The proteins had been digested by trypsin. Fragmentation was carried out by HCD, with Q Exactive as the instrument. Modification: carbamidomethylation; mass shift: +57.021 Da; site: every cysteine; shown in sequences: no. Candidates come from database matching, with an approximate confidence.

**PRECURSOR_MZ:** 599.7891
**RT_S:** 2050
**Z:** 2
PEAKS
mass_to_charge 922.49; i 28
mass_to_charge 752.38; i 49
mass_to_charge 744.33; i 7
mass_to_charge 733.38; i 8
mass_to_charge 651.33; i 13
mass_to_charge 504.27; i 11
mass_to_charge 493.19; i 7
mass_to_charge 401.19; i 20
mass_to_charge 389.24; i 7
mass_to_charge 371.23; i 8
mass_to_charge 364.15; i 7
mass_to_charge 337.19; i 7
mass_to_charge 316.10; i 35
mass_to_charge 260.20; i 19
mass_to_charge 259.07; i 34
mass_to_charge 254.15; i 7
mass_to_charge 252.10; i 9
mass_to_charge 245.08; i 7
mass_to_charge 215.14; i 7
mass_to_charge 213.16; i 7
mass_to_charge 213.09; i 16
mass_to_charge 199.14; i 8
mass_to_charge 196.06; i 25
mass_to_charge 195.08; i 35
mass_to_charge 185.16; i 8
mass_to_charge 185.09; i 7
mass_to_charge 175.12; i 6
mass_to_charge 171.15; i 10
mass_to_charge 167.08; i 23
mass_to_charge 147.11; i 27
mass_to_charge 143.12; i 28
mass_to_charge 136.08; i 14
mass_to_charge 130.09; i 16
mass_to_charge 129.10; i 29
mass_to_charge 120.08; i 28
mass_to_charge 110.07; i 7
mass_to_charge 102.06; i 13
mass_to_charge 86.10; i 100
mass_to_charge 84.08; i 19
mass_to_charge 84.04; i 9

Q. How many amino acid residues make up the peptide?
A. Peptide length = 10 residues.

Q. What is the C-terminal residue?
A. K = lysine.

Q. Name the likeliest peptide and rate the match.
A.
1. EM[Oxidation]GITFDELK [99%]

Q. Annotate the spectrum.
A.
ion	m/z
Imm-E-H2O	84.04
Imm-K-NH3	84.08
Imm-L/I	86.10
a1	102.06
Imm-F	120.08
y1-H2O	129.10
y1-NH3	130.09
y1	147.11
b2-CH4SO	213.09
int IT	215.14
int DE	245.08
b2-H2O	259.07
y2	260.20
b3-H2O	316.10
int TFD	364.15
y3-H2O	371.23
y3	389.24
int TFDE	493.19
y4	504.27
y5	651.33
y6	752.38
y8	922.49

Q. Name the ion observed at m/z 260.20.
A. At m/z 260.20 the ion is y2, which denotes the last 2 residues (LK), charge 1+.